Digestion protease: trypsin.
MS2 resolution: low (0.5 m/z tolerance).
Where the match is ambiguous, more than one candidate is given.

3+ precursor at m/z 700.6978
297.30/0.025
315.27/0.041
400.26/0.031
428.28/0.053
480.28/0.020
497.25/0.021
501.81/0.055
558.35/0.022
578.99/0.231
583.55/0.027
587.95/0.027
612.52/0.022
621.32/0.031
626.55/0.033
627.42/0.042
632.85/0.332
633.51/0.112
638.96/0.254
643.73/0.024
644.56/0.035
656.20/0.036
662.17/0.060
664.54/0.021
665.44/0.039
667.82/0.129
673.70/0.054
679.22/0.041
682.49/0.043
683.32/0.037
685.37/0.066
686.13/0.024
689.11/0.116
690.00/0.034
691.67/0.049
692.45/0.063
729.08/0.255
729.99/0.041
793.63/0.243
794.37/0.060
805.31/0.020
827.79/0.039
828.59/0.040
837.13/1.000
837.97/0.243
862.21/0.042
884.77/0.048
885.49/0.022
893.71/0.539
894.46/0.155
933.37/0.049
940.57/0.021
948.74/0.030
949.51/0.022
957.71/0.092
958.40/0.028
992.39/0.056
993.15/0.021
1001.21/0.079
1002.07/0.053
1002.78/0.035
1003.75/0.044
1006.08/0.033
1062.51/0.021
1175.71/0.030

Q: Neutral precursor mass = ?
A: 2099.072 Da, from (m/z − 1.00728) × 3.

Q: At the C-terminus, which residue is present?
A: The residue is lysine (K).

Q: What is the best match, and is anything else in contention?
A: VSQLSESM[Oxidation]GYPIQAIHVPK
Confidence in the match: very high, 99%

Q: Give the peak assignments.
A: b3 at 315.27; b4 at 428.28; y4 at 480.28; b5-H2O at 497.25; y9++ at 501.81; y10++ at 583.55; y17-H2O+++ at 632.85; y17+++ at 638.96; y6 at 664.54; y18+++ at 667.82; y12++ at 685.37; y13++ at 729.08; y14++ at 793.63; y15++ at 837.13; y16++ at 893.71; y17++ at 957.71; y18++ at 1001.21